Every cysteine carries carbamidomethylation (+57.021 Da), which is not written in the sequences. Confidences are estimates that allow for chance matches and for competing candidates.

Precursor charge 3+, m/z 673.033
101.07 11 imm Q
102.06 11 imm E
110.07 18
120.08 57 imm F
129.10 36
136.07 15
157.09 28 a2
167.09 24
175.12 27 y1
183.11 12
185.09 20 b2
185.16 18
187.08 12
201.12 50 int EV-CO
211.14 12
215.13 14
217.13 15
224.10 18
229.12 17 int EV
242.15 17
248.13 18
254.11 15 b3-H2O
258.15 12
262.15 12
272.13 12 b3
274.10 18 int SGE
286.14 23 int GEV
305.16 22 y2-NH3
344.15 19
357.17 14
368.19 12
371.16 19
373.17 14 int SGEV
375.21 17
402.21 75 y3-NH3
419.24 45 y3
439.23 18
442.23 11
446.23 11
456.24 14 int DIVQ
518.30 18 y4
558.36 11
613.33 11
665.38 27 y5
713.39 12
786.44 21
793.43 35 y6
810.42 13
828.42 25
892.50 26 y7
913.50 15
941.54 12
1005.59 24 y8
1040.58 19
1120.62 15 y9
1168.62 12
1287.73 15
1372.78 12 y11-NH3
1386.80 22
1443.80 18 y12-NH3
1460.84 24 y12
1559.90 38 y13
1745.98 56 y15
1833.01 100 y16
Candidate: SPSGEVAIRDIVQFVPFR [99%]
Modified residues: none; Theoretical neutral mass: 2016.0793 Da; Share of listed intensity explained: 60%; Bonds covered: 12 of 17; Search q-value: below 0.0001; Protein: Copine-3 (CPNE3, G1TEU5); Protein's organism: Oryctolagus cuniculus; Neutral mass: 2016.077 Da

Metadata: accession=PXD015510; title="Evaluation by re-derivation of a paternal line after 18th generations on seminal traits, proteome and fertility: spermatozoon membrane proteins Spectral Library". The origin of the sample is Oryctolagus cuniculus cuniculus. The study asks whether 18 generations of selection for daily growth in a paternal rabbit line changed seminal traits, seminal plasma and sperm proteome, and fertility, comparing two groups re-derived from vitrified embryos. This dataset is the spectral library for spermatozoon membrane proteins, built from a pool of all membrane samples. Sample conditions: strain: paternal line R; material: spermatozoa. The proteins were cleaved with trypsin. Acquisition instrument: TripleTOF 5600.